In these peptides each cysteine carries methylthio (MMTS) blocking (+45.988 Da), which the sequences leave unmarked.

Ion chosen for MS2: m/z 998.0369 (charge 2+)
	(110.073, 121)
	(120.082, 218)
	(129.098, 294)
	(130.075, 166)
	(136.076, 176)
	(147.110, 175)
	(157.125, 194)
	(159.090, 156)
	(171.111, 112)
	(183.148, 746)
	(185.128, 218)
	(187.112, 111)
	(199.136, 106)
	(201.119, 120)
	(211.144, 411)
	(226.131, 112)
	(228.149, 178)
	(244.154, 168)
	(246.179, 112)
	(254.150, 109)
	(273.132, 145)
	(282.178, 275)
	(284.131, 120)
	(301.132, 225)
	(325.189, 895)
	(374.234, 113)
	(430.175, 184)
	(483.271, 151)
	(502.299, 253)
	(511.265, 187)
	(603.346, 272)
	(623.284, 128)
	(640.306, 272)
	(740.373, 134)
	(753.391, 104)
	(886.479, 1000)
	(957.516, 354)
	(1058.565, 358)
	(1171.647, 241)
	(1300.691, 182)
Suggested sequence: ALPINWELTAPWTGAQVK
Match confidence: 99%
Alternatives: none
Mods: none | Precursor mass error: -1.7 ppm | Precursor neutral mass: 1994.059 Da | Residues whose order the peaks leave open: A1-L2, I4-W6, P11-W12, G14-Q16
Fragment annotation: 147.110 (y1), 246.179 (y2), 502.299 (y5), 603.346 (y6), 886.479 (y8), 957.516 (y9), 1058.565 (y10), 1171.647 (y11), 1300.691 (y12), 185.128 (b2), 282.178 (b3), 325.189 (internal PIN), 430.175 (internal NWE), 511.265 (internal PINW), 640.306 (internal PINWE), 753.391 (internal PINWEL), 159.090 (W immonium)

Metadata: Sample organism: Solanum tuberosum. The proteins had been digested by trypsin. Tandem mass spectra were obtained on Q Exactive.